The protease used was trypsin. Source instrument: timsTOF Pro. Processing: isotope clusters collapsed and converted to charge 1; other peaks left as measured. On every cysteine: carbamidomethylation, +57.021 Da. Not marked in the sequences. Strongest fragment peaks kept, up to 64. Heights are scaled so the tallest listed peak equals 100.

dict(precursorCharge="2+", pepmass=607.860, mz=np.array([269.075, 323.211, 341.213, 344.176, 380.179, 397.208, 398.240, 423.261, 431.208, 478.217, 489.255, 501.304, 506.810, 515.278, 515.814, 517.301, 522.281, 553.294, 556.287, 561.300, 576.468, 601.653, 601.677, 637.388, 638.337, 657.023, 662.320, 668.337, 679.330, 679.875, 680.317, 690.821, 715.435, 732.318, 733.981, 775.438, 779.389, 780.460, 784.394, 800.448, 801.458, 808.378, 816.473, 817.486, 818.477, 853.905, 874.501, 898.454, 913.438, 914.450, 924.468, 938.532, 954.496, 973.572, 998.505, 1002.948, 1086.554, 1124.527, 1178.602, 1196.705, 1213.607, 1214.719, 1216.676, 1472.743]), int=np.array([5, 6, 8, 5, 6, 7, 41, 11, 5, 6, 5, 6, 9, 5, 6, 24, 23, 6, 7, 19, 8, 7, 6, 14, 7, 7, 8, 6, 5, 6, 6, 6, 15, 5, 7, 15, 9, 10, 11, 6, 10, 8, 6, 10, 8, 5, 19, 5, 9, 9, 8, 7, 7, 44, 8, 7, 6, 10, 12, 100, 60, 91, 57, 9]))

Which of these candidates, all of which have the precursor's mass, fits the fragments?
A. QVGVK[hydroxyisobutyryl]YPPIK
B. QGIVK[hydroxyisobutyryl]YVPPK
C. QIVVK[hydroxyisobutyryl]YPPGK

Option C. Ion matches (b and y): 0 for A, 5 for B and 7 for C.

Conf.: 0.90
Peaks accounted for: y4 398.240, y5 561.300, y6 775.438, y7 874.501, y8 973.572, b3 341.213, b6 817.486, b3-H2O 323.211, b4-NH3 423.261, b5-NH3 637.388, b6-NH3 800.448, p 1214.719